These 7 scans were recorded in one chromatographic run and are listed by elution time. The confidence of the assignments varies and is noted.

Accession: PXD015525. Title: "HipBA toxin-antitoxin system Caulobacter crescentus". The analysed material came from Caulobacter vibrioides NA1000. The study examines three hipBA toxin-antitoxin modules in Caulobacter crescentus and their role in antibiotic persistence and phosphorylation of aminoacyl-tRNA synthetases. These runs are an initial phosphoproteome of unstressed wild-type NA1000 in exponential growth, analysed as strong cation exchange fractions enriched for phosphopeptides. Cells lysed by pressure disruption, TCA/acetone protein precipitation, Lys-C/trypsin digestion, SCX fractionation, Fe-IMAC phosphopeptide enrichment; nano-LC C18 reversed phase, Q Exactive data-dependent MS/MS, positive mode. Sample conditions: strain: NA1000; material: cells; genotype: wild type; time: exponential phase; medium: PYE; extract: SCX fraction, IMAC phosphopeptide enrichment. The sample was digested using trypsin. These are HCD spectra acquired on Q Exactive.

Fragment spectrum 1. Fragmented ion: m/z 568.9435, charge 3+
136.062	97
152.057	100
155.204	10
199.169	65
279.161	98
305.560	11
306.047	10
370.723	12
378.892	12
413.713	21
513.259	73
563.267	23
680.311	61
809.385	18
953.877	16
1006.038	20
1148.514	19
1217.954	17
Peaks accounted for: 279.161 y(4) 2+, 413.713 y(7) 2+, 513.259 y(9) 2+, 680.311 b(6), 1148.514 b(11), 809.385 y(7)-NH3, 563.267 p-NH3 3+
Interpretation: RHAEADAQPGDERPR
ID confidence: possible, 60%
Alternative assignments: anything else - possible, 40%

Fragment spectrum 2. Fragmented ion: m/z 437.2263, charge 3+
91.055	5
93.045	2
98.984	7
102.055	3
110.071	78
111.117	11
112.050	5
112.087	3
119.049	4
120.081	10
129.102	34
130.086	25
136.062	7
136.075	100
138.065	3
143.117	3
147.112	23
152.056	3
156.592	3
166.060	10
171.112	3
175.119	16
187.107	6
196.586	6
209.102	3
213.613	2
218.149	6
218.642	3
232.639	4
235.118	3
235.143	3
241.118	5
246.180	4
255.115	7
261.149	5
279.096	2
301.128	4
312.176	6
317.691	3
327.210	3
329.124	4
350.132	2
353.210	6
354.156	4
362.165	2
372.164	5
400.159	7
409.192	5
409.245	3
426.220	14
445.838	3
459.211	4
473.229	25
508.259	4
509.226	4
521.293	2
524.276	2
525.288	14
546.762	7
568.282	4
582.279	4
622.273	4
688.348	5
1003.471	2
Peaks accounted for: 147.112 y(1), 218.149 y(2), 473.229 b(8) 2+, 546.762 b(9) 2+, 582.279 b(10) 2+, 129.102 y(1)-H2O, 130.086 y(1)-NH3, 568.282 y(10)-H2O 2+, 102.055 E immonium, 112.087 R-NH3 immonium, 120.081 F immonium
Interpretation: RFRGSPEDFAK
ID confidence: probable, 90%
Bond coverage: 3 of 10 | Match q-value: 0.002 | Source protein: DUF4198 domain-containing protein (CCNA_03157, A0A0H3CE32) | Protein positions: 126-136 | Order not fixed by the main ion series: R1-D8

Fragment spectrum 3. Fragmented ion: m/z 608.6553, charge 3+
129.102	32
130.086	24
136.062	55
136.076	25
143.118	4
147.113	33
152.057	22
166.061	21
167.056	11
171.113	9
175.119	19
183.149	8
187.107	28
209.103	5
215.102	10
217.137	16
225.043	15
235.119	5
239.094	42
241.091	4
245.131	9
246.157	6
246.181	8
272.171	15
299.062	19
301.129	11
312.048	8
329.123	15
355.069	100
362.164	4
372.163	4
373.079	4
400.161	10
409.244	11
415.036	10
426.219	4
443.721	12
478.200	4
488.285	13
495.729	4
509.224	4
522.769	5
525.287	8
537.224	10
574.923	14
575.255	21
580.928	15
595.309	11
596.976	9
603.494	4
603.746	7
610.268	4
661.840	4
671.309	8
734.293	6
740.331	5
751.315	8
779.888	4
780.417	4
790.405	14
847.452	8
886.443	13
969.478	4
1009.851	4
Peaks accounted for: 147.113 y(1), 488.285 y(4), 522.769 y(9) 2+, 790.405 y(13) 2+, 245.131 b(2), 780.417 b(6), 129.102 y(1)-H2O, 130.086 y(1)-NH3, 217.137 a(2)
Interpretation: MLIERHPTDDKPPFK
ID confidence: probable, 90%
Bond coverage: 4 of 14 | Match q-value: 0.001 | Source protein: Uncharacterized protein (CCNA_03789, A0A0H3CG11) | Protein positions: 71-85 | Order not fixed by the main ion series: M1-L2, I3-H6, P7-K11, P12-F14

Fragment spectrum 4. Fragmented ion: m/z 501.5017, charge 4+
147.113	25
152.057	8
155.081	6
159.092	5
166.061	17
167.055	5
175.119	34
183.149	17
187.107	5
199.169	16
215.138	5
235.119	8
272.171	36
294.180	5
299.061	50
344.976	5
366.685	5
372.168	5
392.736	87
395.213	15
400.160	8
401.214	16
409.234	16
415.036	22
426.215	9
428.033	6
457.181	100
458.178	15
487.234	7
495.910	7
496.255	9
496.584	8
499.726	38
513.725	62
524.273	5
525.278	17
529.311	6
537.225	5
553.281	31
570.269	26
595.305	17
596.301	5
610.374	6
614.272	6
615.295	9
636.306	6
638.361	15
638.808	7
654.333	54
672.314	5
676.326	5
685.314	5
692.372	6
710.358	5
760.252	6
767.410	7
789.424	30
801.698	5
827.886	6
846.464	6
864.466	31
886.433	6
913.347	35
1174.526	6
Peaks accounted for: 175.119 y(1), 409.234 y(3), 496.255 y(4), 553.281 y(5), 654.333 y(6), 767.410 y(7), 864.466 y(8), 400.160 b(7) 2+, 913.347 b(8), 457.181 b(8) 2+, 513.725 b(9) 2+, 570.269 b(10) 2+, 846.464 y(8)-H2O
Interpretation: HDRMSGDNILPITGSPHR
ID confidence: confident, 99%
Bond coverage: 10 of 17 | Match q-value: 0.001 | Source protein: Nucleoside-diphosphate-sugar epimerase (CCNA_02942, A0A0H3CAD1) | Protein positions: 135-152 | Order not fixed by the main ion series: H1-D7, P16-H17

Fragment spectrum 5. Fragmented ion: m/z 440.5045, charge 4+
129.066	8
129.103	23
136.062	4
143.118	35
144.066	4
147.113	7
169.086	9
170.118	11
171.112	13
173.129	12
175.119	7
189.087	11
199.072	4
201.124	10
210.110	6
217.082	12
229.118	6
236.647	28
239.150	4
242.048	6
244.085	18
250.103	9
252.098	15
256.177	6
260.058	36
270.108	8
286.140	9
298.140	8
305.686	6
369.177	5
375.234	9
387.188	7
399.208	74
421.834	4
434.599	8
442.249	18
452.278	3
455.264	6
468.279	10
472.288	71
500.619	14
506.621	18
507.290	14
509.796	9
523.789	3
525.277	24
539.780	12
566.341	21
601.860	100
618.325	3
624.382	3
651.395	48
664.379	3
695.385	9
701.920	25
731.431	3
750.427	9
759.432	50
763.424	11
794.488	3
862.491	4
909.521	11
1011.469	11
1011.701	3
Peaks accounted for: 175.119 y(1), 375.234 y(3), 472.288 y(4), 236.647 y(4) 2+, 763.424 y(7), 862.491 y(8), 509.796 y(9) 2+, 566.341 y(10) 2+, 601.860 y(11) 2+, 651.395 y(12) 2+, 434.599 y(12) 3+, 701.920 y(13) 2+, 468.279 y(13) 3+, 759.432 y(14) 2+, 506.621 y(14) 3+, 129.066 b(2), 455.264 y(4)-NH3, 750.427 y(14)-H2O 2+, 143.118 internal-GL-CO, 171.112 internal-GL, 173.129 internal-TV-CO, 189.087 internal-DT-CO, 199.072 internal-DT-H2O, 201.124 internal-TV, 217.082 internal-DT, 229.118 internal-LD, 256.177 internal-RV, 286.140 internal-GLD, 387.188 internal-GLDT
Interpretation: AGLDTVAIRVPGHPLSR
ID confidence: confident, 99%
Bond coverage: 12 of 16 | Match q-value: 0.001 | Source protein: Threonylcarbamoyl-AMP synthase (CCNA_03501, A0A0H3CDG1) | Protein positions: 121-137 | Order not fixed by the main ion series: A1-G2, P11-H13, L15-S16

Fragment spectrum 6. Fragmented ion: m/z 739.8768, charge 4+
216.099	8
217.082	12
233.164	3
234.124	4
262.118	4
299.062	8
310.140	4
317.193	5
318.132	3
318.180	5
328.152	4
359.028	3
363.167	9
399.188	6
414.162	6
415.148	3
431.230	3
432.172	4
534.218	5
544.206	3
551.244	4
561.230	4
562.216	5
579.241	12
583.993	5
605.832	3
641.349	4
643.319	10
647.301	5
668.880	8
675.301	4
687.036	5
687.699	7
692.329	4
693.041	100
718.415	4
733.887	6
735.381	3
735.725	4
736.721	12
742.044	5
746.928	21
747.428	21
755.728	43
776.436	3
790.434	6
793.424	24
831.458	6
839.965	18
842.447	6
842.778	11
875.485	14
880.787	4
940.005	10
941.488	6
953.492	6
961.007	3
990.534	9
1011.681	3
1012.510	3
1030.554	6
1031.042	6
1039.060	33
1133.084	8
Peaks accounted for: 668.880 y(12) 2+, 718.415 y(13) 2+, 746.928 y(14) 2+, 839.965 y(15) 2+, 875.485 y(16) 2+, 583.993 y(16) 3+, 940.005 y(17) 2+, 990.534 y(18) 2+, 1039.060 y(19) 2+, 693.041 y(19) 3+, 736.721 y(20) 3+, 1133.084 y(21) 2+, 755.728 y(21) 3+, 793.424 y(22) 3+, 842.447 y(23) 3+, 217.082 b(2), 318.132 b(3), 432.172 b(4), 579.241 b(5), 692.329 b(6), 831.458 y(15)-NH3 2+, 1030.554 y(19)-NH3 2+, 414.162 b(4)-H2O, 415.148 b(4)-NH3, 561.230 b(5)-H2O, 562.216 b(5)-NH3, 675.301 b(6)-NH3, 551.244 a(5), 735.381 p-H2O 4+, 216.099 internal-TN, 234.124 internal-NF-CO, 262.118 internal-NF, 310.140 internal-PTE-H2O, 318.180 internal-FLG, 328.152 internal-PTE, 363.167 internal-TNF, 399.188 internal-PTEA, 747.428 y(14) 2+ isotope, 842.778 y(23) 3+ isotope
Interpretation: TDTNFLGMPTEAWGVSNNVRPGLRAPR
ID confidence: confident, 99%
Bond coverage: 14 of 26 | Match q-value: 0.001 | Source protein: DUF2141 domain-containing protein (CCNA_02423, A0A0H3CC23) | Protein positions: 99-125 | Order not fixed by the main ion series: T1-D2, S16-R27

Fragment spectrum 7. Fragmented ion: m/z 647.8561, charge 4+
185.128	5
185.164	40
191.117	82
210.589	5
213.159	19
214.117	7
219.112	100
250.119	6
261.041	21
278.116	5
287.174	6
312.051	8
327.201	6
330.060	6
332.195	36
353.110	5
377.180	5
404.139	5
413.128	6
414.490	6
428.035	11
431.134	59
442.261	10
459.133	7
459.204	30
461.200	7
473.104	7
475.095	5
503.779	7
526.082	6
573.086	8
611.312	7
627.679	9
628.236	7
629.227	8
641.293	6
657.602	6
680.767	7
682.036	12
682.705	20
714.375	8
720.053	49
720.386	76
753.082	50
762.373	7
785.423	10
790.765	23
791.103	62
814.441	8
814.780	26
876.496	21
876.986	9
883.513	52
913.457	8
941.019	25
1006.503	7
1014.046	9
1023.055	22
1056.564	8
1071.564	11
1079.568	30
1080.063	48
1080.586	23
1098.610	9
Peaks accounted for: 883.513 y(7), 442.261 y(7) 2+, 1098.610 y(9), 876.496 y(15) 2+, 941.019 y(16) 2+, 627.679 y(16) 3+, 682.036 y(17) 3+, 1079.568 y(18) 2+, 720.053 y(18) 3+, 753.082 y(19) 3+, 790.765 y(20) 3+, 814.441 y(21) 3+, 219.112 b(2), 332.195 b(3), 814.780 b(21) 3+, 1080.586 y(9)-H2O, 1014.046 y(17)-NH3 2+, 191.117 a(2), 185.128 internal-AL, 185.164 internal-LV-CO, 213.159 internal-LV, 214.117 internal-VN, 327.201 internal-LVN, 377.180 internal-VNY, 720.386 y(18) 3+ isotope, 791.103 y(20) 3+ isotope, 1080.063 y(18) 2+ isotope
Interpretation: FALVNYEIARELANTPVRPTWK
ID confidence: probable, 90%
Bond coverage: 10 of 21 | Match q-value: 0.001 | Source protein: Aminopeptidase (CCNA_02933, A0A0H3CBT6) | Protein positions: 531-552 | Order not fixed by the main ion series: I8-A13, N14-T15, P16-W21